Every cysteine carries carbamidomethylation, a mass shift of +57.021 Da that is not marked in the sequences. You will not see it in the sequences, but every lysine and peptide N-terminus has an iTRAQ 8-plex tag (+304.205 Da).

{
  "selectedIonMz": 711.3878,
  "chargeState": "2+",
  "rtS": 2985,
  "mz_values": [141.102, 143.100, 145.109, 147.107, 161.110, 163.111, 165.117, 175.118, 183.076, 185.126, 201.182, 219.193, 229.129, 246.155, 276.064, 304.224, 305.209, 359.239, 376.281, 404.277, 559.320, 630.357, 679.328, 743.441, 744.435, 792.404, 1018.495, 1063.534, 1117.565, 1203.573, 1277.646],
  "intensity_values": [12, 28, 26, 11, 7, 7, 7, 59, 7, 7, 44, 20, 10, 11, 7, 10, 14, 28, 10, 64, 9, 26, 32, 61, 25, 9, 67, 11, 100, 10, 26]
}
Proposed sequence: VCDIAAELAR (confident)
PTMs: only the fixed ones
Molecular formula: C53[13C]7H104N17[15N]O19S
Theoretical neutral mass: 1420.7651 Da
Precursor error: -2.9 ppm
Explained intensity: 54%
Bond coverage: 7 of 9
Annotation: 175.12 y1 | 246.16 y2 | 359.24 y3 | 559.32 y5 | 630.36 y6 | 743.44 y7 | 1018.50 y9 | 404.28 b1 | 679.33 b3 | 1063.53 b7 | 229.13 y2-NH3 | 376.28 a1 | 185.13 int IA | 276.06 int CD | 305.21 whole tag

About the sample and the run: For digestion, trypsin was used. Acquisition was done on Q Exactive.